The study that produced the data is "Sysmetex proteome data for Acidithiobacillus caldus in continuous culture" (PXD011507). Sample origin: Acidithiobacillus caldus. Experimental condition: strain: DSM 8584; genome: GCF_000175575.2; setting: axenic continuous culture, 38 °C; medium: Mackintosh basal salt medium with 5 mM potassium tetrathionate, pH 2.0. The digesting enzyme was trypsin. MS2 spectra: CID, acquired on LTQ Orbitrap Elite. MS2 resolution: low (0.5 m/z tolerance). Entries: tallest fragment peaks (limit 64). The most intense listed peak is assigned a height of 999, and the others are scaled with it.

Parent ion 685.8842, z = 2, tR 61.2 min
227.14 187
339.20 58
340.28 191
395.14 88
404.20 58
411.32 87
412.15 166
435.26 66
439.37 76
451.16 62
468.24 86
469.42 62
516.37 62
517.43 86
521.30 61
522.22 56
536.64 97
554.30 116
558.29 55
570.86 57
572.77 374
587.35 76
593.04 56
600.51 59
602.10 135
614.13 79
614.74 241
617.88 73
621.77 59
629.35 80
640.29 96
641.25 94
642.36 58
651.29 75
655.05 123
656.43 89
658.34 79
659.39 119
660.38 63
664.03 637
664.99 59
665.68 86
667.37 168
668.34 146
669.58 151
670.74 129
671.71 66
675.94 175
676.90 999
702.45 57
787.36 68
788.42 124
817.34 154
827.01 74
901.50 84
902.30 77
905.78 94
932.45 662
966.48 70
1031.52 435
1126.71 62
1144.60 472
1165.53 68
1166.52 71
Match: ILLVDDDADLLR [high]
Chemical formula: C60H103N15O21
Intensity explained: 46%
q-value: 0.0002
Observed mass: 1369.754 Da
Fragment matches:
516.37: y4+
587.35: y5+
702.45: y6+
817.34: y7+
932.45: y8+
1031.52: y9+
1144.60: y10+
572.77: y10++
629.35: y11++
227.14: b2+
340.28: b3+
439.37: b4+
554.30: b5+
1126.71: y10-H2O+
651.29: b6-H2O+
411.32: a4+
676.90: p-H2O++